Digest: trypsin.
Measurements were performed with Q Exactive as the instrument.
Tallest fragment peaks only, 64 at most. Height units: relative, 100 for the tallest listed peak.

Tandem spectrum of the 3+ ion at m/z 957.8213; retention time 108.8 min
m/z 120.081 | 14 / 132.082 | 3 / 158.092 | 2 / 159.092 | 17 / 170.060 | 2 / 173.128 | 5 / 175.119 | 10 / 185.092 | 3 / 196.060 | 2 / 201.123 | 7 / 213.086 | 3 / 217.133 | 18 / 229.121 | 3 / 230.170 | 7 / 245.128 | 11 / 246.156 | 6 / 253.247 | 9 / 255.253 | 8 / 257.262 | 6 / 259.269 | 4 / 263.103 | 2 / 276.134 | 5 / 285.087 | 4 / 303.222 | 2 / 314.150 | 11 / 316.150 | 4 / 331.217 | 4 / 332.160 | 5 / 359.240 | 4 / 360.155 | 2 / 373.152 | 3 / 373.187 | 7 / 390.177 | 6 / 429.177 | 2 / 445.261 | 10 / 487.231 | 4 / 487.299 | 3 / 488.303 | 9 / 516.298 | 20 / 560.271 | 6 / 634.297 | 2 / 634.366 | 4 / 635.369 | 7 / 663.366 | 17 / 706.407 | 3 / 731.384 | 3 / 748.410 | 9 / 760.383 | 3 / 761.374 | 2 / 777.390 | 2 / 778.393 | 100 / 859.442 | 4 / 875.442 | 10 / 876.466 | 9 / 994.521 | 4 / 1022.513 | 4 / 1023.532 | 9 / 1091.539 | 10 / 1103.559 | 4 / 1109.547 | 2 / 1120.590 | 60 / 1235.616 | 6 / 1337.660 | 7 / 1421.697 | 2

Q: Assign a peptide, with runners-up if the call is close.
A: [TMT6plex]-TNAFDPFSLDLWDPFQNFQLAR [99%]

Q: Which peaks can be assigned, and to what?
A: 778.393 -> b5 | 1120.590 -> y9 | 516.298 -> b3 | 217.133 -> int. PF-28 | 159.092 -> Imm-W | 663.366 -> b4 | 120.081 -> Imm-F | 314.150 -> int. PFS-18 | 245.128 -> int. PF | 175.119 -> y1 | 875.442 -> b6 | 445.261 -> b2 | 1091.539 -> b8-18 | 488.303 -> a3 | 876.466 -> y7 | 1023.532 -> y8 | 748.410 -> y6 | 373.187 -> int. PFQ | 1337.660 -> b10 | 230.170 -> cleaved tag | 635.369 -> a4 | 201.123 -> int. SL | 560.271 -> int. PFSLD | 246.156 -> y2 | 390.177 -> int. FQN | 1235.616 -> y10 | 332.160 -> int. PFS | 173.128 -> int. SL-28 | 276.134 -> int. FQ | 859.442 -> y7-17 | 1103.559 -> y9-17 | 331.217 -> b1 | 359.240 -> y3 | 1022.513 -> b7 | 634.366 -> y5 | 487.231 -> int. PFQN | 316.150 -> int. SLD | 994.521 -> a7 | 185.092 -> int. DP-28 | 487.299 -> y4 | 213.086 -> int. DP | 731.384 -> y6-17 | 760.383 -> b5-18 | 634.297 -> int. PFQNF | 1421.697 -> y11 | 1109.547 -> b8 | 303.222 -> a1 | 263.103 -> int. FD | 360.155 -> int. FDP | 158.092 -> y1-17

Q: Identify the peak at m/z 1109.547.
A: The ion observed at m/z 1109.547 is b8. It represents the first 8 residues (TNAFDPFS), charge 1+.

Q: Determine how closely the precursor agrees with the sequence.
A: The theoretical value, m/z 957.8150, yields a relative error of +6.6 ppm.

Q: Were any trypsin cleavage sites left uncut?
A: None were missed.

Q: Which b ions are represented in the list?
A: b1, b2, b3, b4, b5, b6, b7, b8 and b10.